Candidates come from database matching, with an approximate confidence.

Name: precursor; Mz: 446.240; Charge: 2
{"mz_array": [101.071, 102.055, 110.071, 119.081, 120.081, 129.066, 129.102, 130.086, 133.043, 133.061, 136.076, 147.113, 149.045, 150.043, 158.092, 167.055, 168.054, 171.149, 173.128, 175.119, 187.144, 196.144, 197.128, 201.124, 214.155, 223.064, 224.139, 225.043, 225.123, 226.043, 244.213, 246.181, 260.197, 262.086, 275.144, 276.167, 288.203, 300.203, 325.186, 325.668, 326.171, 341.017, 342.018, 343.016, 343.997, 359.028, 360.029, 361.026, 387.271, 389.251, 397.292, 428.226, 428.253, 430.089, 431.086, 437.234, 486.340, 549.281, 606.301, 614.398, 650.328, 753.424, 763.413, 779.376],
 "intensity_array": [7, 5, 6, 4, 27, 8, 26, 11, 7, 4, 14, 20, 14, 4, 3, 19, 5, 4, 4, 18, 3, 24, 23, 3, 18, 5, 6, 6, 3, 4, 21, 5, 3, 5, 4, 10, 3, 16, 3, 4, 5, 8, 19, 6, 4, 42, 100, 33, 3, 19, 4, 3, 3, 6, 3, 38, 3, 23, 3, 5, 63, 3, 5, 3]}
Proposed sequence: QITC(cam)LTR - near certain
Mods: carbamidomethylation on C4 | Molecular formula: C36H66N12O12S | Share of listed intensity explained: 30% | Bond coverage: 6 of 6 | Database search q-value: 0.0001 | Order not shown by the fragments: none
Annotation: [(101.071, "a1"), (133.043, "imm. C(cam)"), (158.092, "y1-NH3"), (175.119, "y1"), (214.155, "a2"), (224.139, "b2-H2O"), (225.123, "b2-NH3"), (275.144, "y4 2+"), (276.167, "y2"), (325.186, "b3-H2O"), (325.668, "y5 2+"), (326.171, "b3-NH3"), (389.251, "y3"), (437.234, "precursor-H2O 2+"), (549.281, "y4"), (650.328, "y5"), (763.413, "y6")]

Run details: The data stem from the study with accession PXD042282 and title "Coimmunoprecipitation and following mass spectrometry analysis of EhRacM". In terms of species, the sample is from Entamoeba histolytica HM-1:IMSS. Sample conditions: strain: HM-1:IMSS; material: trophozoites; genotype: empty vector (pEhEx-HA mock); treatment: DSP crosslinking; medium: BIS medium; extract: anti-HA co-immunoprecipitation eluate. enzyme=trypsin. Recorded on Orbitrap Fusion Lumos.